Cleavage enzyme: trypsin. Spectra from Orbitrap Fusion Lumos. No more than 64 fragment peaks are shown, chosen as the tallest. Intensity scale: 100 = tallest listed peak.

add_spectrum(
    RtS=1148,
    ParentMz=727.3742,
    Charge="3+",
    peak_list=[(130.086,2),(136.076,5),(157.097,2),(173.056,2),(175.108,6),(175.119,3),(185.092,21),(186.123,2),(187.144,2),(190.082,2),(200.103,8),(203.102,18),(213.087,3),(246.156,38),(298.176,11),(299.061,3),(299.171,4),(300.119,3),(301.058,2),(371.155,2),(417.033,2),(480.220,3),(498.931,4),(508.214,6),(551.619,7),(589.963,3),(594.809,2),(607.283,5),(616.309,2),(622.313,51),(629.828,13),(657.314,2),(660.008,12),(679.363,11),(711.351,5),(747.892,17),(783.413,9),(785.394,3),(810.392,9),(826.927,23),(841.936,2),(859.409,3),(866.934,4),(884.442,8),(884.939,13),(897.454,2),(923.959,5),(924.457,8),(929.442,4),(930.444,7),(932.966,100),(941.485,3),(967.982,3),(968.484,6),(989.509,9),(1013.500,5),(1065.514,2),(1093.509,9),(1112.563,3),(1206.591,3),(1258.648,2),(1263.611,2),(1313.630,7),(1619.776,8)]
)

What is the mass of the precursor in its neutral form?
2179.101 Da [(m/z − 1.00728) × 3].

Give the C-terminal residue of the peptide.
Arginine, i.e. R.

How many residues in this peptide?
21 amino acid residues.

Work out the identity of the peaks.
a2 at 175.108; y1 at 175.119; b2-H2O at 185.092; b2 at 203.102; int. PD at 213.087; y2 at 246.156; b3-H2O at 298.176; int. PDS at 300.119; int. PDSA at 371.155; int. PDSAH at 508.214; int. PDSAHV at 607.283; y18+++ at 622.313; y12++ at 629.828; y19+++ at 660.008; y13++ at 679.363; y6-NH3 at 711.351; y14++ at 747.892; y15++ at 783.413; y16++ at 826.927; y17++ at 884.442; y17++ M+1 at 884.939; y18-H2O++ at 923.959; y18-NH3++ at 924.457; y18++ at 932.966; b19++ at 967.982; b19++ M+1 at 968.484; y19++ at 989.509; y12 at 1258.648

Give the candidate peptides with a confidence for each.
1. TTLPDSAHVASASTIPNRDAR, probability 0.99